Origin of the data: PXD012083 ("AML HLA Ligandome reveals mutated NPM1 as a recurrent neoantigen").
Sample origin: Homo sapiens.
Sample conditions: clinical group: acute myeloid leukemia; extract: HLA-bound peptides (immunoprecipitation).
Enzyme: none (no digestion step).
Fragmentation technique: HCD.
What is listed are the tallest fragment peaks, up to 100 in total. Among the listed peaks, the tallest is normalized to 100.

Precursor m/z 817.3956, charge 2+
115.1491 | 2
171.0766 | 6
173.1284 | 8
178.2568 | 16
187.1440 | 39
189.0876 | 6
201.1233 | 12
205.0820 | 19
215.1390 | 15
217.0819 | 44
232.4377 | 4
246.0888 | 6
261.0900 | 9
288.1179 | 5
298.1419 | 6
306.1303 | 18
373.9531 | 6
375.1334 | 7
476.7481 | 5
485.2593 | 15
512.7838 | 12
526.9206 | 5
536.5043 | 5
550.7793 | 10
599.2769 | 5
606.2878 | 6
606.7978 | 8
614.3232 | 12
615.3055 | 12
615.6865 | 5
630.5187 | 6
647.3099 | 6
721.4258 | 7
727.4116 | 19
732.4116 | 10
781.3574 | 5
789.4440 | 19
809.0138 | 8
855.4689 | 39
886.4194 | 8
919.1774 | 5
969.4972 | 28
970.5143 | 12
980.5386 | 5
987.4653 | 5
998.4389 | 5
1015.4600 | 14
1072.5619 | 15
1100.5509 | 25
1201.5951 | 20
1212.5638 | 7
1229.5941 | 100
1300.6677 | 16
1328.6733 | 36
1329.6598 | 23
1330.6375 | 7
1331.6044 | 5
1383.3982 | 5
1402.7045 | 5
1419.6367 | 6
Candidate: TLENRLQNMEVTDA - almost certain
Calculated monoisotopic mass: 1632.7777 Da
Matched intensity: 65%
Backbone bonds with an ion: 9 of 13
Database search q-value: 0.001
Protein: Serine--tRNA ligase, cytoplasmic (SARS1, P49591)
Protein positions: 501-514
Taxon: Homo sapiens
Observed mass: 1632.777 Da
Marked peaks:
- b10+, 1229.5941
- int. TD, 217.0819
- a2+, 187.1440
- b7+, 855.4689
- b11+, 1328.6733
- b9+, 1100.5509
- a10+, 1201.5951
- y2+, 205.0820
- b6+, 727.4116
- y3+, 306.1303
- a11+, 1300.6677
- b2+, 215.1390
- b8++, 485.2593
- a9+, 1072.5619
- b10++, 615.3055
- b5+, 614.3232
- int. VT, 201.1233
- b9++, 550.7793
- int. ME, 261.0900
- int. VT-CO, 173.1284
- int. NME, 375.1334
- b10-NH3+, 1212.5638
- int. TD-CO, 189.0876
- int. NM, 246.0888
- b8-NH3++, 476.7481
- y3-H2O+, 288.1179